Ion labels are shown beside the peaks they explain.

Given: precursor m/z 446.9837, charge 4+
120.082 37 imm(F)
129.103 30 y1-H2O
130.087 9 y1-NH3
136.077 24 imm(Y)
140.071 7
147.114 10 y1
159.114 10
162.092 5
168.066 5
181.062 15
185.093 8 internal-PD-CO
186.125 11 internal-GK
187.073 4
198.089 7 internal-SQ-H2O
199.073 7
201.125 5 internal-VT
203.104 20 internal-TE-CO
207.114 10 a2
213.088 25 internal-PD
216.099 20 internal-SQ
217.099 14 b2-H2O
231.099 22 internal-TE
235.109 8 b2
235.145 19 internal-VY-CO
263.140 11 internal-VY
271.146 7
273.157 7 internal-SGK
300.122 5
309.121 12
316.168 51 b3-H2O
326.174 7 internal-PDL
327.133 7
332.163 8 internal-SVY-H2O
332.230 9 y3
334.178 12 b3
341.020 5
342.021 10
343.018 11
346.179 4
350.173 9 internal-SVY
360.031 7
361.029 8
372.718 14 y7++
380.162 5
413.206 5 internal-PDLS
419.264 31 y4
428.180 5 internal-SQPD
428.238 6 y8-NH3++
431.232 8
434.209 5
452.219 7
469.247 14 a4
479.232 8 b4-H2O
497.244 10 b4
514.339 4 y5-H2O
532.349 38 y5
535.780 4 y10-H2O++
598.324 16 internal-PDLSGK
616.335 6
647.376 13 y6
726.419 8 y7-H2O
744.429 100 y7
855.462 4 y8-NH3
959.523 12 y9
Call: FSVYVTESQPDLSGKK
Confidence in the match: 99%
Modifications: none
Monoisotopic mass: 1783.8992 Da
Backbone bonds with an ion: 10 of 15
Organism: Homo sapiens
Neutral mass: 1783.906 Da
Residues whose order the peaks leave open: F1-S2, V5-E7, S8-Q9, G14-K15

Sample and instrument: Organism of origin: Homo sapiens. Digestion was done with trypsin. Fragmentation used: HCD.